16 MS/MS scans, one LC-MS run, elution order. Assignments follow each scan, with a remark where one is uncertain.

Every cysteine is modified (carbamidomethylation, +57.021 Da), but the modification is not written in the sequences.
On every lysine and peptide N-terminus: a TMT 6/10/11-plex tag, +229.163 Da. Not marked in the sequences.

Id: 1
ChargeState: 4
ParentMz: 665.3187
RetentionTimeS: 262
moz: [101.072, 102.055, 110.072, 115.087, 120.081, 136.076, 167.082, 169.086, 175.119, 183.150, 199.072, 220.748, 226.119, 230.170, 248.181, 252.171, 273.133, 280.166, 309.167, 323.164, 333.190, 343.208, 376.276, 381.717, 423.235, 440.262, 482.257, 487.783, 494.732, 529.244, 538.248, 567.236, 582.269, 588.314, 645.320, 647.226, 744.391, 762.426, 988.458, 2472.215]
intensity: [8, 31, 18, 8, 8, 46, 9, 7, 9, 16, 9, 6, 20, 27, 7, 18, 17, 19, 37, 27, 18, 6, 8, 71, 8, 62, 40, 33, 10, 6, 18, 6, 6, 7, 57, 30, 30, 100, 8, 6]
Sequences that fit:
1. HDYVEDSSEGGLS(ph)PLPPQPPAR at M+1 | 70%
2. HDYVEDSS(ph)EGGLSPLPPQPPAR at M+1 | 10%
3. HDYVEDS(ph)SEGGLSPLPPQPPAR at M+1 | 10%
The fragments leave the site open.
Measured neutral mass: 2657.246 Da (M+1 peak)
Marked peaks for the leading candidate:
m/z 175.119: y(1)
m/z 343.208: y(3)
m/z 440.262: y(4)
m/z 333.190: y(6)²⁺
m/z 762.426: y(7)
m/z 381.717: y(7)²⁺
m/z 482.257: b(2)
m/z 645.320: b(3)
m/z 323.164: b(3)²⁺
m/z 744.391: b(4)
m/z 988.458: b(6)
m/z 494.732: b(6)²⁺
m/z 538.248: b(7)²⁺
m/z 423.235: y(4)-NH3
m/z 529.244: b(7)-H2O²⁺
m/z 226.119: int PQ
m/z 588.314: int PPQPPA
m/z 101.072: imm. Q
m/z 102.055: imm. E
m/z 110.072: imm. H
m/z 136.076: imm. Y
m/z 230.170: intact tag

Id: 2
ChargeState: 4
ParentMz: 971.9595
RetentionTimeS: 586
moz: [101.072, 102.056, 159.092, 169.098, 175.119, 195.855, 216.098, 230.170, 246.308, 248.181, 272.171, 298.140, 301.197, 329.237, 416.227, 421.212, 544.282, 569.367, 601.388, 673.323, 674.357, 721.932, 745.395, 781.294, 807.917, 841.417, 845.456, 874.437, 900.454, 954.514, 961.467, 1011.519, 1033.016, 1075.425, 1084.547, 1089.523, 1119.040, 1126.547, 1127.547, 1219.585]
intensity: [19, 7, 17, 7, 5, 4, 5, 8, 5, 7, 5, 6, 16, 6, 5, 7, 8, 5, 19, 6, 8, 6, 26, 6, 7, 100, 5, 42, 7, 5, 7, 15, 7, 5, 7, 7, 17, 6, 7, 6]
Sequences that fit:
1. VSEEAESQQWDT(ph)SKGDQVSQN(deam)GLPAEQGSPR at M+1 | 85%
2. other | 15%
Mods: phosphorylation on T12 and deamidation on N21 | Chemical formula: C153[13C]8H254N43[15N]2O64P | Bonds covered: 15 of 30 | Measured neutral mass: 3883.809 Da (M+1 peak)
Marked peaks:
m/z 175.119: y(1)
m/z 272.171: y(2)
m/z 416.227: y(4)
m/z 544.282: y(5)
m/z 673.323: y(6)
m/z 841.417: y(8)
m/z 421.212: y(8)²⁺
m/z 954.514: y(9)
m/z 1011.519: y(10)
m/z 1126.547: y(11)
m/z 329.237: b(1)
m/z 674.357: b(4)
m/z 745.395: b(5)
m/z 874.437: b(6)
m/z 961.467: b(7)
m/z 1089.523: b(8)
m/z 1084.547: y(19)-NH3²⁺
m/z 169.098: int PA
m/z 216.098: int SQ
m/z 298.140: int PAE
m/z 101.072: imm. Q
m/z 102.056: imm. E
m/z 159.092: imm. W
m/z 230.170: intact tag
m/z 1127.547: y(11) isotope

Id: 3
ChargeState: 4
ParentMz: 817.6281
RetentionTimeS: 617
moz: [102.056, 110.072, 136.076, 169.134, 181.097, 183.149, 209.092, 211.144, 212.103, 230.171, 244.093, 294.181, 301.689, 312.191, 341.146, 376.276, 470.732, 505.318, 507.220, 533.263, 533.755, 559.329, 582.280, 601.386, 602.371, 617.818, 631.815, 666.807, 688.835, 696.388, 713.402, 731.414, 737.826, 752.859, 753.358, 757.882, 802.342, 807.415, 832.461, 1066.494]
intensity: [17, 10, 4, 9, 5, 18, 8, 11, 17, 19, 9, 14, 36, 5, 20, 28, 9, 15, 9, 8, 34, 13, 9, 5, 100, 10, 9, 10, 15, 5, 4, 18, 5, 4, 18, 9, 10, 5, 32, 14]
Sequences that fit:
1. ITNHEDGS(ph)PVNEPNETT(ph)PLTEPEK at M+1 | 65%
2. ITNHEDGS(ph)PVNEPNET(ph)TPLTEPEK at M+1 | 15%
3. IT(ph)NHEDGSPVNEPNETT(ph)PLTEPEK at M+1 | 5%
4. other | 15%
The fragments leave the site open.
Measured neutral mass: 3266.483 Da (M+1 peak)
Marked peaks for the leading candidate:
m/z 376.276: y(1)
m/z 505.318: y(2)
m/z 602.371: y(3)
m/z 301.689: y(3)²⁺
m/z 731.414: y(4)
m/z 832.461: y(5)
m/z 713.402: y(4)-H2O
m/z 807.415: b(5)-NH3
m/z 533.263: b(8)-H3PO4²⁺
m/z 752.859: b(12)-H3PO4²⁺
m/z 183.149: int PL-CO
m/z 211.144: int PL
m/z 212.103: int PN
m/z 244.093: int NE
m/z 294.181: int PLT-H2O
m/z 312.191: int PLT
m/z 341.146: int NEP
m/z 102.056: imm. E
m/z 110.072: imm. H
m/z 230.171: intact tag
m/z 753.358: b(12)-H3PO4²⁺ isotope

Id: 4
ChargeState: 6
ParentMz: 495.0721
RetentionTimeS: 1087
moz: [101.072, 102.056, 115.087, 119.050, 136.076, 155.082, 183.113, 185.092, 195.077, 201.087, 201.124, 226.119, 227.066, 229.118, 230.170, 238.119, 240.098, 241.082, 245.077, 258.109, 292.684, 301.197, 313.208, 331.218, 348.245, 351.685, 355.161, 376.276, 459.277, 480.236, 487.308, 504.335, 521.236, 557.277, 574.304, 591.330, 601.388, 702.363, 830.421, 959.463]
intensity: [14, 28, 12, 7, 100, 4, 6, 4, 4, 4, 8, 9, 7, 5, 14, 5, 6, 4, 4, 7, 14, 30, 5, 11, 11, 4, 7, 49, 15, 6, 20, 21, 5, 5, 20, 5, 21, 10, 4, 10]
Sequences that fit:
1. TQDQQEYYVTT(ph)PGAEVEDPQK at M+1 | 55%
2. TQDQQEY(ph)YVTTPGAEVEDPQK at M+1 | 15%
3. TQDQQEYYVT(ph)TPGAEVEDPQK at M+1 | 15%
4. TQDQQEYY(ph)VTTPGAEVEDPQK at M+1 | 10%
The fragments leave the site open.
Measured neutral mass: 2964.389 Da (M+1 peak)
Marked peaks for the leading candidate:
m/z 376.276: y(1)
m/z 504.335: y(2)
m/z 601.388: y(3)
m/z 301.197: y(3)²⁺
m/z 331.218: b(1)
m/z 459.277: b(2)
m/z 574.304: b(3)
m/z 702.363: b(4)
m/z 830.421: b(5)
m/z 959.463: b(6)
m/z 487.308: y(2)-NH3
m/z 292.684: y(3)-NH3²⁺
m/z 557.277: b(3)-NH3
m/z 155.082: int PG
m/z 183.113: int VT-H2O
m/z 201.087: int AE
m/z 201.124: int VT
m/z 226.119: int PQ
m/z 227.066: int ED-H2O
m/z 229.118: int EV
m/z 240.098: int QE-H2O
m/z 245.077: int ED
m/z 258.109: int QE
m/z 355.161: int PGAE
m/z 101.072: imm. Q
m/z 102.056: imm. E
m/z 136.076: imm. Y
m/z 230.170: intact tag

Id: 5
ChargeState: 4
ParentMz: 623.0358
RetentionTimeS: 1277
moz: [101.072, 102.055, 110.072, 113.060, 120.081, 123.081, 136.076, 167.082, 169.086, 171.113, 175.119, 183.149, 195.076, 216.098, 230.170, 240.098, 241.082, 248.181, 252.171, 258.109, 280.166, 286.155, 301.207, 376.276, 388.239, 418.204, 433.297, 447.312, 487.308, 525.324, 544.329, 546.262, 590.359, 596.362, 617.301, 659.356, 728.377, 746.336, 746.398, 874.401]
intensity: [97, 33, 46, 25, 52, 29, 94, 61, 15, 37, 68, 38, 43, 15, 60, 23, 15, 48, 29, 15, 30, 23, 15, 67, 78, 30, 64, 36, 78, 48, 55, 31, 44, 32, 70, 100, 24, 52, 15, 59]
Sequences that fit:
1. ASVGDSSQEFS(ph)PIQEAQQDR at M+1 | 55%
2. ASVGDSS(ph)QEFSPIQEAQQDR at M+1 | 30%
3. ASVGDS(ph)SQEFSPIQEAQQDR at M+1 | 5%
The fragments leave the site open.
Measured neutral mass: 2488.114 Da (M+1 peak)
Marked peaks for the leading candidate:
m/z 175.119: y(1)
m/z 418.204: y(3)
m/z 546.262: y(4)
m/z 617.301: y(5)
m/z 746.336: y(6)
m/z 874.401: y(7)
m/z 301.207: b(1)
m/z 388.239: b(2)
m/z 487.308: b(3)
m/z 544.329: b(4)
m/z 659.356: b(5)
m/z 728.377: b(6)-H2O
m/z 216.098: int SQ
m/z 240.098: int QE-H2O
m/z 258.109: int QE
m/z 101.072: imm. Q
m/z 102.055: imm. E
m/z 120.081: imm. F
m/z 230.170: intact tag

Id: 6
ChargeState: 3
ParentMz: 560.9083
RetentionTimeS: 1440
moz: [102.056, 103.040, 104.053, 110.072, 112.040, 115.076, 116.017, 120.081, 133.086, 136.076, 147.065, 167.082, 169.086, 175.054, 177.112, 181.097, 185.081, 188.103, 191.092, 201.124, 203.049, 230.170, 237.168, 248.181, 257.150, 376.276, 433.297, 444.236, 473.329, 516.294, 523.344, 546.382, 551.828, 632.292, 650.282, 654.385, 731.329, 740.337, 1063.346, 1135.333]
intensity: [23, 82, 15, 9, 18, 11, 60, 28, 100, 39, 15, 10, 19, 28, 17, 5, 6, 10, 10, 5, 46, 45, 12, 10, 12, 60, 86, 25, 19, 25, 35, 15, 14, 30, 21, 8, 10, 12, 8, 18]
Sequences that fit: none found
Measured neutral mass: 1679.703 Da

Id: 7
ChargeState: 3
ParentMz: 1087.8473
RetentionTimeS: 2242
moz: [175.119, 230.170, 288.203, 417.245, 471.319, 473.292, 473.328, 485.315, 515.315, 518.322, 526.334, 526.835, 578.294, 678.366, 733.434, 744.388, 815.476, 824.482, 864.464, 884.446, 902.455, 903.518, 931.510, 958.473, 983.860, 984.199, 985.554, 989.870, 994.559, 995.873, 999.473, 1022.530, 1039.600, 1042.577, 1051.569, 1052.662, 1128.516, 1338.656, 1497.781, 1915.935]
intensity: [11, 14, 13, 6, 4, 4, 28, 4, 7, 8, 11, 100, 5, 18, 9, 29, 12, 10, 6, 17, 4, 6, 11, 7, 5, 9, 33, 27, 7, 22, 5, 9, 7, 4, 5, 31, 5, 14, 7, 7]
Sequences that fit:
1. ERPKT(ph)PPSNLS(ph)PIEDAS(ph)PTEELR | 85%
2. ERPKT(ph)PPS(ph)NLSPIEDAS(ph)PTEELR | 15%
The fragments leave the site open.
Mods: phosphorylation on T5, phosphorylation on S11 and phosphorylation on S17 | Chemical formula: C125[13C]8H222N33[15N]2O53P3 | Bonds covered: 6 of 22 | Measured neutral mass: 3260.520 Da
Marked peaks for the leading candidate:
m/z 175.119: y(1)
m/z 288.203: y(2)
m/z 417.245: y(3)
m/z 744.388: y(6)
m/z 515.315: b(2)
m/z 485.315: b(4)²⁺
m/z 884.446: y(8)-H3PO4
m/z 999.473: y(9)-H3PO4
m/z 1128.516: y(10)-H3PO4
m/z 1338.656: y(12)-H3PO4
m/z 1052.662: b(5)-H3PO4
m/z 526.835: b(5)-H3PO4²⁺
m/z 864.464: b(11)-H3PO4²⁺
m/z 230.170: intact tag

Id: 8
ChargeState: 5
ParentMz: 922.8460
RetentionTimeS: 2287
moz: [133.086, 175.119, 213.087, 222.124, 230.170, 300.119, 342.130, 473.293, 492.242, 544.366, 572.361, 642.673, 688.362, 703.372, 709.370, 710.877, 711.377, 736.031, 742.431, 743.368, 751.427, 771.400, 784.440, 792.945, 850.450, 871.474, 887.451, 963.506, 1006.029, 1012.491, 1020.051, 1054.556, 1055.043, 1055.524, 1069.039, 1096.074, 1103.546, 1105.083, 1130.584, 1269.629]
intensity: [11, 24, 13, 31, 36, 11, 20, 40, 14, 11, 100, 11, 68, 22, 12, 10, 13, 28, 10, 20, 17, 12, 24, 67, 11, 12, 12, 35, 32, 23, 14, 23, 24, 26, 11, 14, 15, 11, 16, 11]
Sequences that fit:
1. ATAVPDSLCKT(ph)PEDIST(ph)PPEGTKPCLQT(ph)PVTSER | 65%
2. ATAVPDSLCKT(ph)PEDIS(ph)TPPEGTKPCLQT(ph)PVTSER | 25%
The fragments leave the site open.
Measured neutral mass: 4609.194 Da
Marked peaks for the leading candidate:
m/z 175.119: y(1)
m/z 492.242: y(4)
m/z 688.362: y(6)
m/z 1103.546: y(17)²⁺
m/z 736.031: y(17)³⁺
m/z 473.293: b(3)
m/z 572.361: b(4)
m/z 784.440: b(6)
m/z 871.474: b(7)
m/z 751.427: b(10)²⁺
m/z 1012.491: b(14)²⁺
m/z 1069.039: b(15)²⁺
m/z 771.400: y(7)-H3PO4
m/z 1269.629: y(11)-H3PO4
m/z 1006.029: y(16)-H3PO4²⁺
m/z 1054.556: y(17)-H3PO4²⁺
m/z 792.945: b(11)-H3PO4²⁺
m/z 963.506: b(14)-H3PO4²⁺
m/z 1020.051: b(15)-H3PO4²⁺
m/z 544.366: a(4)
m/z 213.087: int PD
m/z 300.119: int PDS
m/z 342.130: int PED
m/z 742.431: int PEGTK
m/z 230.170: intact tag

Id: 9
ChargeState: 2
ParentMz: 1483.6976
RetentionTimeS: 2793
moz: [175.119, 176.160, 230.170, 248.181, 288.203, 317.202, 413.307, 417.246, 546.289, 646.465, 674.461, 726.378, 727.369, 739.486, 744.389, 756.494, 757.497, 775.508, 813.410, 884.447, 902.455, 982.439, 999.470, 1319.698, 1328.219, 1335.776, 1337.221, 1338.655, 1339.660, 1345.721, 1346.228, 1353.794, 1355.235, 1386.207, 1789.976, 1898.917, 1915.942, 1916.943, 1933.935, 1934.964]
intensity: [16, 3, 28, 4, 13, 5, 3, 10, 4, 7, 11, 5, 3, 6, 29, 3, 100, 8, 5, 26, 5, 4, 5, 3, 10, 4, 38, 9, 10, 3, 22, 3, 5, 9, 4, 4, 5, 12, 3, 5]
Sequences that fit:
1. SKTPPS(ph)NLS(ph)PIEDAS(ph)PTEELR | 80%
2. SKT(ph)PPS(ph)NLSPIEDAS(ph)PTEELR | 10%
3. SKT(ph)PPSNLS(ph)PIEDAS(ph)PTEELR | 10%
The fragments leave the site open.
Measured neutral mass: 2965.381 Da
Marked peaks for the leading candidate:
m/z 175.119: y(1)
m/z 288.203: y(2)
m/z 417.246: y(3)
m/z 546.289: y(4)
m/z 744.389: y(6)
m/z 317.202: b(1)
m/z 674.461: b(2)
m/z 775.508: b(3)
m/z 726.378: y(6)-H2O
m/z 727.369: y(6)-NH3
m/z 813.410: y(7)-H3PO4
m/z 884.447: y(8)-H3PO4
m/z 999.470: y(9)-H3PO4
m/z 1338.655: y(12)-H3PO4
m/z 757.497: b(3)-H2O
m/z 1345.721: b(8)-H2O
m/z 646.465: a(2)
m/z 230.170: intact tag
m/z 1339.660: y(12)-H3PO4 isotope

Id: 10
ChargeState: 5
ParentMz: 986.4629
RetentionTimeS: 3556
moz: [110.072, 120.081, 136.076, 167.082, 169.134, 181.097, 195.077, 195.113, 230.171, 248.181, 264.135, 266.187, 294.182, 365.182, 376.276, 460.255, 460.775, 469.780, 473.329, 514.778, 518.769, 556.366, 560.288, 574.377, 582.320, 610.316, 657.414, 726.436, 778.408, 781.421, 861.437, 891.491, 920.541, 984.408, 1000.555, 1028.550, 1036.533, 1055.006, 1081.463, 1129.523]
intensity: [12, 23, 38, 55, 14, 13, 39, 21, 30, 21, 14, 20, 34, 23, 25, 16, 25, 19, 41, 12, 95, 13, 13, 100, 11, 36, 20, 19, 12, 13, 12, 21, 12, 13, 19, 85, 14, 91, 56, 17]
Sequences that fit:
1. EGGHPALHPPPELCSQGDPPVPS(ph)PPPDLESYFT(ph)PPST(ph)PTK | 45%
2. EGGHPALHPPPELCSQGDPPVPS(ph)PPPDLES(ph)YFTPPST(ph)PTK | 15%
3. EGGHPALHPPPELCSQGDPPVPSPPPDLES(ph)YFT(ph)PPST(ph)PTK | 10%
4. EGGHPALHPPPELCSQGDPPVPS(ph)PPPDLESY(ph)FTPPST(ph)PTK | 5%
5. other | 25%
The fragments leave the site open.
Measured neutral mass: 4927.278 Da
Marked peaks for the leading candidate:
m/z 376.276: y(1)
m/z 574.377: y(3)
m/z 1036.533: y(7)
m/z 518.769: y(7)²⁺
m/z 610.316: b(4)
m/z 778.408: b(6)
m/z 891.491: b(7)
m/z 1028.550: b(8)
m/z 514.778: b(8)²⁺
m/z 781.421: b(13)²⁺
m/z 861.437: b(14)²⁺
m/z 1055.006: b(18)²⁺
m/z 556.366: y(3)-H2O
m/z 657.414: y(4)-H3PO4
m/z 469.780: y(7)-H3PO4²⁺
m/z 560.288: y(8)-H3PO4²⁺
m/z 582.320: a(4)
m/z 1000.555: a(8)
m/z 195.113: int PP
m/z 294.182: int PPV
m/z 110.072: imm. H
m/z 120.081: imm. F
m/z 136.076: imm. Y
m/z 230.171: intact tag

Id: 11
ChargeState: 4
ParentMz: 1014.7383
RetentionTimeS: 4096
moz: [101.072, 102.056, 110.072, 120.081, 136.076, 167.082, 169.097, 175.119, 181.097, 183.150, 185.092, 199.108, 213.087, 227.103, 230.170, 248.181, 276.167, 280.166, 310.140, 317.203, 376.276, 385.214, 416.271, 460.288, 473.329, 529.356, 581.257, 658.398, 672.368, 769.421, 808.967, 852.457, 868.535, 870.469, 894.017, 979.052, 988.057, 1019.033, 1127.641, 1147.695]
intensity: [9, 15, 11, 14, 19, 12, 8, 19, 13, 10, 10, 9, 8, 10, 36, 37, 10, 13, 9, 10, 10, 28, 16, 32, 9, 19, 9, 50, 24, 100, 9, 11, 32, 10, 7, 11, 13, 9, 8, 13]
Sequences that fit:
1. SVIEPLPVT(ph)PTRDVATSPIS(ph)PTENNTT(ph)PPDALTR | 20%
2. SVIEPLPVT(ph)PTRDVATSPIS(ph)PT(ph)ENNTTPPDALTR | 15%
3. SVIEPLPVT(ph)PTRDVATSPIS(ph)PTENNT(ph)TPPDALTR | 15%
4. SVIEPLPVT(ph)PTRDVATS(ph)PIS(ph)PTENNTTPPDALTR | 10%
5. other | 40%
The fragments leave the site open.
Measured neutral mass: 4054.924 Da
Marked peaks for the leading candidate:
m/z 175.119: y(1)
m/z 276.167: y(2)
m/z 460.288: y(4)
m/z 672.368: y(6)
m/z 769.421: y(7)
m/z 385.214: y(7)²⁺
m/z 317.203: b(1)
m/z 416.271: b(2)
m/z 529.356: b(3)
m/z 658.398: b(4)
m/z 868.535: b(6)
m/z 852.457: y(8)-H3PO4
m/z 1147.695: b(9)-H3PO4
m/z 808.967: b(13)-H3PO4²⁺
m/z 894.017: b(15)-H3PO4²⁺
m/z 988.057: b(17)-H3PO4²⁺
m/z 167.082: int SP-H2O
m/z 181.097: int PT-H2O
m/z 185.092: int SP
m/z 199.108: int PT
m/z 213.087: int PD
m/z 227.103: int EP
m/z 310.140: int PPD
m/z 102.056: imm. E
m/z 230.170: intact tag

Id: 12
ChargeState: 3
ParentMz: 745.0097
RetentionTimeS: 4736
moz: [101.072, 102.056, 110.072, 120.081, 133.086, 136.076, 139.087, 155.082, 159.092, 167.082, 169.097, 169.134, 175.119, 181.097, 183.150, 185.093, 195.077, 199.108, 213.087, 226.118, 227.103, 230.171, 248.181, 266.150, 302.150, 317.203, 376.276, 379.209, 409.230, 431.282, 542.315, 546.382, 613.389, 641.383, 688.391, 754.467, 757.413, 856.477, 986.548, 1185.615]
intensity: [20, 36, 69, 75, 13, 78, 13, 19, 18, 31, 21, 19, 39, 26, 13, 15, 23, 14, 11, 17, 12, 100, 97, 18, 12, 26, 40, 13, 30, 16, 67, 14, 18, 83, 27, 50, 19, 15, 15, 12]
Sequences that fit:
1. SPQVLYS(ph)PVS(ph)PLS(ph)PHR | 70%
2. other | 30%
Measured neutral mass: 2232.007 Da
Marked peaks:
m/z 175.119: y(1)
m/z 409.230: y(3)
m/z 317.203: b(1)
m/z 542.315: b(3)
m/z 641.383: b(4)
m/z 754.467: b(5)
m/z 688.391: y(6)-H3PO4
m/z 986.548: b(7)-H3PO4
m/z 613.389: a(4)
m/z 101.072: imm. Q
m/z 110.072: imm. H
m/z 136.076: imm. Y
m/z 230.171: intact tag

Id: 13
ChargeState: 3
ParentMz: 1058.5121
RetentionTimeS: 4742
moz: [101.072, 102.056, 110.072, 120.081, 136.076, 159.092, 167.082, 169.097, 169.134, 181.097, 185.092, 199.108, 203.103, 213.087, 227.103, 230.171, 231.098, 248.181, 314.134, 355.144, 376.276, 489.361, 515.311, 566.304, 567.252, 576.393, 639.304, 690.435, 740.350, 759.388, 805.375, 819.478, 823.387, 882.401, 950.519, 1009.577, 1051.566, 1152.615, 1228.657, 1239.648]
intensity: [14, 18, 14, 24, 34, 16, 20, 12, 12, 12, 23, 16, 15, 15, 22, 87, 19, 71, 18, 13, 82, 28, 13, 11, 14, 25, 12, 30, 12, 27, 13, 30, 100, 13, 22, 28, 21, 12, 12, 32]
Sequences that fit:
1. DFM(ox)TT(ph)PPCITTETISTTMENSLK at M+1 | 90%
Mods: oxidation on M3 and phosphorylation on T5 | Chemical formula: C126[13C]8H221N28[15N]2O49PS3 | Bonds covered: 11 of 22 | Measured neutral mass: 3172.514 Da (M+1 peak)
Marked peaks:
m/z 376.276: y(1)
m/z 489.361: y(2)
m/z 576.393: y(3)
m/z 690.435: y(4)
m/z 819.478: y(5)
m/z 950.519: y(6)
m/z 1051.566: y(7)
m/z 1152.615: y(8)
m/z 1239.648: y(9)
m/z 639.304: b(3)
m/z 740.350: b(4)
m/z 823.387: b(5)-H3PO4
m/z 185.092: int TT-H2O
m/z 203.103: int TT
m/z 213.087: int TE-H2O
m/z 231.098: int TE
m/z 355.144: int PPC
m/z 102.056: imm. E
m/z 120.081: imm. F
m/z 230.171: intact tag

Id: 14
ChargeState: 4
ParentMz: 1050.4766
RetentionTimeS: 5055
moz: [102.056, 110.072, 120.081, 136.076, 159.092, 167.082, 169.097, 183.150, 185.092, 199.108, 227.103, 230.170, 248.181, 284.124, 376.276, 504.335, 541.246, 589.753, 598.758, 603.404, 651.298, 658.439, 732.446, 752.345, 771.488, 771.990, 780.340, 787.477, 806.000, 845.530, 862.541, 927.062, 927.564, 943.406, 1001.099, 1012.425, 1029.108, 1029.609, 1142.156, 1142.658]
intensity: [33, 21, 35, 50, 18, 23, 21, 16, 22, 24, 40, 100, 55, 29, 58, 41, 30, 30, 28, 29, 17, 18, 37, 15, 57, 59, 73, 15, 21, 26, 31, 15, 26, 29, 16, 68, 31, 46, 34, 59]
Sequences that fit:
1. SSCSEYS(ph)PSIES(ph)DPEGFEIS(ph)PEKIIEVQK | 80%
2. SSCSEYS(ph)PS(ph)IESDPEGFEIS(ph)PEKIIEVQK | 15%
The fragments leave the site open.
Measured neutral mass: 4197.877 Da
Marked peaks for the leading candidate:
m/z 376.276: y(1)
m/z 504.335: y(2)
m/z 603.404: y(3)
m/z 732.446: y(4)
m/z 845.530: y(5)
m/z 658.439: y(7)²⁺
m/z 771.488: y(9)²⁺
m/z 651.298: b(4)
m/z 780.340: b(5)
m/z 943.406: b(6)
m/z 806.000: y(10)-H3PO4²⁺
m/z 862.541: y(11)-H3PO4²⁺
m/z 927.062: y(12)-H3PO4²⁺
m/z 1029.108: y(14)-H3PO4²⁺
m/z 1142.156: y(16)-H3PO4²⁺
m/z 1012.425: b(7)-H3PO4
m/z 752.345: a(5)
m/z 167.082: int PS-H2O
m/z 185.092: int PS
m/z 199.108: int PE-CO
m/z 227.103: int PE
m/z 284.124: int PEG
m/z 102.056: imm. E
m/z 120.081: imm. F
m/z 136.076: imm. Y
m/z 230.170: intact tag
m/z 771.990: y(9)²⁺ isotope
m/z 927.564: y(12)-H3PO4²⁺ isotope
m/z 1029.609: y(14)-H3PO4²⁺ isotope
m/z 1142.658: y(16)-H3PO4²⁺ isotope

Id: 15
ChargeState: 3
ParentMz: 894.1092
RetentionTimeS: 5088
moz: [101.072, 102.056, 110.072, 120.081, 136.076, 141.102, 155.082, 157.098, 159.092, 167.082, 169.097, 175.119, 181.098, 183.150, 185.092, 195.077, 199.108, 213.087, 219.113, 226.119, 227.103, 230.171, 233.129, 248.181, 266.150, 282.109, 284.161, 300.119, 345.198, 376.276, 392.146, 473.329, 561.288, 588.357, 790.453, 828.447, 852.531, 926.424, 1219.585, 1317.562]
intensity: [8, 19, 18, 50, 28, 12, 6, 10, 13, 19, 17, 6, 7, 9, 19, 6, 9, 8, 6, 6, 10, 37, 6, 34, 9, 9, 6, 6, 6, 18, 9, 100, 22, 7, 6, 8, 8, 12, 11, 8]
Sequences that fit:
1. DFS(ph)PGLFEDPSVAFATTDPK at M+1 | 90%
Mods: phosphorylation on S3 | Chemical formula: C114[13C]8H182N23[15N]2O40P | Bonds covered: 7 of 19 | Measured neutral mass: 2679.306 Da (M+1 peak)
Marked peaks:
m/z 376.276: y(1)
m/z 473.329: y(2)
m/z 588.357: y(3)
m/z 790.453: y(5)
m/z 345.198: b(1)
m/z 926.424: b(6)
m/z 1317.562: b(9)
m/z 561.288: b(3)-H3PO4
m/z 828.447: b(6)-H3PO4
m/z 1219.585: b(9)-H3PO4
m/z 155.082: int PG
m/z 157.098: int PS-CO
m/z 167.082: int PS-H2O
m/z 185.092: int PS
m/z 213.087: int DP
m/z 219.113: int AF
m/z 266.150: int PSV-H2O
m/z 282.109: int DPS-H2O
m/z 284.161: int PSV
m/z 300.119: int DPS
m/z 392.146: int FED
m/z 102.056: imm. E
m/z 120.081: imm. F
m/z 230.171: intact tag

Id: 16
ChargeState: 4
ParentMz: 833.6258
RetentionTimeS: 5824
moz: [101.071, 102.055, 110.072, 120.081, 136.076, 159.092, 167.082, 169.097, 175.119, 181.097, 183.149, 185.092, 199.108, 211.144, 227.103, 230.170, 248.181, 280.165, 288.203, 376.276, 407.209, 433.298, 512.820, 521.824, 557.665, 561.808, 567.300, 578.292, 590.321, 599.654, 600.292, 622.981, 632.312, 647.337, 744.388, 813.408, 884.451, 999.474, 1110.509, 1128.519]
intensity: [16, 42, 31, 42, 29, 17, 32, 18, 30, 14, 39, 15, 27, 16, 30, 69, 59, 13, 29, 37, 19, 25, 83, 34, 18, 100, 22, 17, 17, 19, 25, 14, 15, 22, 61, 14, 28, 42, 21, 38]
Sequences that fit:
1. ERS(ph)KT(ph)PPSNLS(ph)PIEDAS(ph)PTEELR | 45%
2. ERSKT(ph)PPS(ph)NLS(ph)PIEDAS(ph)PTEELR | 30%
3. ERS(ph)KT(ph)PPS(ph)NLSPIEDAS(ph)PTEELR | 10%
4. ERS(ph)KTPPS(ph)NLS(ph)PIEDAS(ph)PTEELR | 5%
The fragments leave the site open.
Measured neutral mass: 3330.474 Da
Marked peaks for the leading candidate:
m/z 175.119: y(1)
m/z 288.203: y(2)
m/z 647.337: y(5)
m/z 744.388: y(6)
m/z 813.408: y(7)-H3PO4
m/z 407.209: y(7)-H3PO4²⁺
m/z 884.451: y(8)-H3PO4
m/z 999.474: y(9)-H3PO4
m/z 1128.519: y(10)-H3PO4
m/z 561.808: b(5)-H3PO4²⁺
m/z 102.055: imm. E
m/z 230.170: intact tag

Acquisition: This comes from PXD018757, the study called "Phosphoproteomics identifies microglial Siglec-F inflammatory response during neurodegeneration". Source species: Mus musculus. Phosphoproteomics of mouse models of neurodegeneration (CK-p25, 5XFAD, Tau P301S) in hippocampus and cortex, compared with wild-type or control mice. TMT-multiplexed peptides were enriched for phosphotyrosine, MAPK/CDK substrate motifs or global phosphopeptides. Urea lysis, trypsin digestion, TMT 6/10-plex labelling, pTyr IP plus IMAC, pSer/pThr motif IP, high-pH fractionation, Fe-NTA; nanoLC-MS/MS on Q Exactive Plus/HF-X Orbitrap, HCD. Sample conditions: method: TMT labelled, phosphopeptide enrichment, LC-MS/MS. Proteolysis: trypsin. How were the ions fragmented? By HCD.